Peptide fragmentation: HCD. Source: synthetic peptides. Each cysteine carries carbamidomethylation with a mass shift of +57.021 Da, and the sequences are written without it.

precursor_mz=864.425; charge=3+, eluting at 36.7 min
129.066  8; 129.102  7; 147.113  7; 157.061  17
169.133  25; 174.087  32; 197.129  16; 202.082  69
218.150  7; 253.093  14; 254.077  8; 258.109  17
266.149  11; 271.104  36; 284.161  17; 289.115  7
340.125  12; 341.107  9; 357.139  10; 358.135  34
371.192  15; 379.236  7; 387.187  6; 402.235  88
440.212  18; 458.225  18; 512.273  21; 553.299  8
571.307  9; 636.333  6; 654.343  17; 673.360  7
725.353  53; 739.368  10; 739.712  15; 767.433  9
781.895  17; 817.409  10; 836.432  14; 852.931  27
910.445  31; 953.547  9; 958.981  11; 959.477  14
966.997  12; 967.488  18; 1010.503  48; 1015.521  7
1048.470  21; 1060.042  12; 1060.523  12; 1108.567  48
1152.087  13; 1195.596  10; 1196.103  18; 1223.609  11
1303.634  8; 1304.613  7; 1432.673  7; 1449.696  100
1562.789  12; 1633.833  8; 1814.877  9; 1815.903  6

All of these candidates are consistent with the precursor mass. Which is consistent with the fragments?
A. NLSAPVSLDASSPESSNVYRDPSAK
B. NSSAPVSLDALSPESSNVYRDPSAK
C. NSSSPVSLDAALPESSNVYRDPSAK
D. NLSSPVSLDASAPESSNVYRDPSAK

Candidate C: NSSSPVSLDAALPESSNVYRDPSAK. Looking at matched b and y ions, we get 8 for A, 12 for B, 22 for C and 8 for D.

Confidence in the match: 0.99
Fragment ions:
- 129.10: y1-H2O
- 147.11: y1
- 169.13: internal PV-CO
- 174.09: a2
- 197.13: internal PV
- 202.08: b2
- 218.15: y2
- 258.11: internal DAA
- 266.15: internal SPV-H2O
- 271.10: b3-H2O
- 284.16: internal SPV
- 289.12: b3
- 358.14: b4-H2O
- 371.19: internal SSPV
- 387.19: internal SLDA
- 402.24: y4
- 512.27: internal PVSLD
- 673.36: y6
- 725.35: y13 2+
- 781.90: y14 2+
- 817.41: y15 2+
- 836.43: y7
- 852.93: y16 2+
- 910.45: y17 2+
- 967.00: y18 2+
- 1010.50: y19 2+
- 1060.04: y20 2+
- 1108.57: y21 2+
- 1152.09: y22 2+
- 1195.60: y23 2+
- 1196.10: y23 2+ M+1
- 1223.61: y11
- 1432.67: y13-NH3
- 1449.70: y13
- 1562.79: y14
- 1633.83: y15